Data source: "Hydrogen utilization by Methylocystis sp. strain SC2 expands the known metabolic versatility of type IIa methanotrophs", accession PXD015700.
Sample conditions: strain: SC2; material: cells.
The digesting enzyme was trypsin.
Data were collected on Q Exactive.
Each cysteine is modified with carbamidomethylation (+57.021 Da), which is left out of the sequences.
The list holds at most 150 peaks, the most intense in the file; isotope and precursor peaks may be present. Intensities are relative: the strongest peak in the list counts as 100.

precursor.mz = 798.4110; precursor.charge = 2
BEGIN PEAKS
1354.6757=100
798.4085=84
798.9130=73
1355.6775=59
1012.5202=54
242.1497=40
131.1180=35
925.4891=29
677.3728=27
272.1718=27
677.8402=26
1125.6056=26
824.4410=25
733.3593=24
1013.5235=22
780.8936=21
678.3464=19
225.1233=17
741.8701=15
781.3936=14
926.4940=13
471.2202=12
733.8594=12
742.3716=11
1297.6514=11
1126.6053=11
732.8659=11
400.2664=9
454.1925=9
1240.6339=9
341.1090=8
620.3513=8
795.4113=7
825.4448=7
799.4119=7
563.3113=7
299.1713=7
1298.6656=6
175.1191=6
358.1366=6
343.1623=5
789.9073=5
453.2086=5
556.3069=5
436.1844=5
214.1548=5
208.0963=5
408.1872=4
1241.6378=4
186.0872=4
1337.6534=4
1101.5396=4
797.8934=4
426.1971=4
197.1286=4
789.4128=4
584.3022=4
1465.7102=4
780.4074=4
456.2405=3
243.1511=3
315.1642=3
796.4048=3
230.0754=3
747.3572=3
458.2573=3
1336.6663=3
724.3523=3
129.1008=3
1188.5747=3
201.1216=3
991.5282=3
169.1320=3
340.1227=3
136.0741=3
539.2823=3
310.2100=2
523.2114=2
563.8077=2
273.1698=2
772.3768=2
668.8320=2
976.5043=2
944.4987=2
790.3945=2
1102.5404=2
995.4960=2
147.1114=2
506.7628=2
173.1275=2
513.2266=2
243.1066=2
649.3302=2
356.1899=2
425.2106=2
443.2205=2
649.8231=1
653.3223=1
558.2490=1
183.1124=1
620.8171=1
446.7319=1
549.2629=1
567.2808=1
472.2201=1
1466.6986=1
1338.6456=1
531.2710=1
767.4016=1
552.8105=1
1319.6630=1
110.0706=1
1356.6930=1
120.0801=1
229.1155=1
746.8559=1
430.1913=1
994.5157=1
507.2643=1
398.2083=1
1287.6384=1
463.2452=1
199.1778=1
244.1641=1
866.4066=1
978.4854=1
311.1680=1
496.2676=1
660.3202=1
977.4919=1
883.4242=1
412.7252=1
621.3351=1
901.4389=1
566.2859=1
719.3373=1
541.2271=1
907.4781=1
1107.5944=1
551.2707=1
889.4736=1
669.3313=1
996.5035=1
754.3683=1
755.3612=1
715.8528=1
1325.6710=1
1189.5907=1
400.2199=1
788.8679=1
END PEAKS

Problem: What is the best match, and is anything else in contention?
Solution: LQGGDLSTFGGYKPR, 0.99

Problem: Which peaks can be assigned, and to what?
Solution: Imm-F 120.08, Imm-Y 136.07, internal-LS-CO 173.13, y1+ 175.12, internal-LS-H2O 183.11, internal-QG 186.09, internal-LS 201.12, a2+ 214.15, b2-NH3+ 225.12, internal-GGD 230.08, b2+ 242.15, internal-QGG 243.11, b2+ M+1 243.15, y2+ 272.17, b3+ 299.17, internal-GGDL 343.16, b4+ 356.19, internal-QGGD 358.14, y3+ 400.27, y7++ 412.73, b5-H2O+ 453.21, b5-NH3+ 454.19, y8++ 463.25, b5+ 471.22, b5+ M+1 472.22, y9++ 506.76, y9++ M+1 507.26, a6+ 556.31, y10++ 563.31, y10++ M+1 563.81, b6-NH3+ 567.28, b6+ 584.30, y5+ 620.35, y11++ 620.82, y12++ 649.33, b7-H2O+ 653.32, y13-H2O++ 668.83, y13-H2O++ M+1 669.33, y6+ 677.37, y13++ 677.84, y13++ M+1 678.35, y14-H2O++ 732.87, y14-NH3++ 733.36, y14-NH3++ M+1 733.86, y14++ 741.87, y14++ M+1 742.37, b8-H2O+ 754.37, b8-NH3+ 755.36, b8+ 772.38, p-H2O++ 789.41, p-H2O++ M+1 789.91, p++ 798.41, p++ M+1 798.91, p++ M+2 799.41, y7+ 824.44, y7+ M+1 825.44, b9-H2O+ 901.44, y8-H2O+ 907.48, y8+ 925.49, y8+ M+1 926.49, y9-H2O+ 994.52, y9-NH3+ 995.50, y9-NH3+ M+1 996.50, y9+ 1012.52, y9+ M+1 1013.52, y10-H2O+ 1107.59, y10+ 1125.61, y10+ M+1 1126.61, y11+ 1240.63, y11+ M+1 1241.64, y12+ 1297.65, y12+ M+1 1298.67, y13-H2O+ 1336.67, y13-NH3+ 1337.65, y13-NH3+ M+1 1338.65, y13+ 1354.68, y13+ M+1 1355.68, y14-NH3+ 1465.71

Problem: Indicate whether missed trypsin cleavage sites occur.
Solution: It has none.

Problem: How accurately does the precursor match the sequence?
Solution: Expected m/z 798.4125; deviation -1.8 ppm.

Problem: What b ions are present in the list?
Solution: b2, b3, b4, b5, b6 and b8.

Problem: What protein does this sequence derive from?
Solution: Outer membrane protein assembly factor BamA (bamA, A0ABX6EGE8, Methylocystis rosea), residues 590 to 604.